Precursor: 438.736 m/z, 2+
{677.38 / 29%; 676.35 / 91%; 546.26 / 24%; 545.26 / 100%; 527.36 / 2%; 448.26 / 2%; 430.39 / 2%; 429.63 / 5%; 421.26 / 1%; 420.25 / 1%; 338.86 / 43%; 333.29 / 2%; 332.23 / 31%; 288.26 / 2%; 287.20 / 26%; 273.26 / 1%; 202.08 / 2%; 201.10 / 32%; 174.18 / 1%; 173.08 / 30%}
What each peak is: y5 545.26; y6 676.35; y6²⁺ 338.86; b2 201.10; b3 332.23; a2 173.08; precursor-H2O²⁺ 429.63; y5 M+1 546.26; y6 M+1 677.38
Interpretation: SLMPPFGK
Probability: 90%
PTMs: none; Formula: C41H65N9O10S; Explained intensity: 90%; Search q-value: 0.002; Precursor neutral mass: 875.457 Da

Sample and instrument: Organisms in this study: Bathymodiolus thermophilus and Bathymodiolus azoricus. Proteins were subjected to digestion with trypsin. Fragment masses are of low resolution, good to about 0.5 m/z.